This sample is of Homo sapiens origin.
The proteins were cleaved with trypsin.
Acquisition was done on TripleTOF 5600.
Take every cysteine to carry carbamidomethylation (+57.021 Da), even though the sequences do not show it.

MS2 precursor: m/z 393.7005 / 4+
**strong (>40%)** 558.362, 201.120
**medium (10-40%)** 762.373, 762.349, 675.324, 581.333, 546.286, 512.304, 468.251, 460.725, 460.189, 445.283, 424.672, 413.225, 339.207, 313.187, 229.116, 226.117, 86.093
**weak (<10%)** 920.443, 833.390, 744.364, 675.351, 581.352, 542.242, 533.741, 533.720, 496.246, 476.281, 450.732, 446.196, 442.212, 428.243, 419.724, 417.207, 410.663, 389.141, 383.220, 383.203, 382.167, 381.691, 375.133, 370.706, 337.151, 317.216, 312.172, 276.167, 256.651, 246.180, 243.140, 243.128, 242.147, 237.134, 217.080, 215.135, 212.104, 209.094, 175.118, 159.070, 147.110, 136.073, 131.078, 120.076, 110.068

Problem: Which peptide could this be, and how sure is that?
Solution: LEPQIASASEYAHR (very high, 99%)

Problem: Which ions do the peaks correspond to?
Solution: 175.118: y1, 383.220: y3, 546.286: y4, 675.324: y5, 762.349: y6, 833.390: y7, 417.207: y7^2, 920.443: y8, 460.725: y8^2, 243.140: b2, 468.251: b4, 581.333: b5, 215.135: a2

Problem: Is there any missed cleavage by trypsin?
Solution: Missed cleavages: none.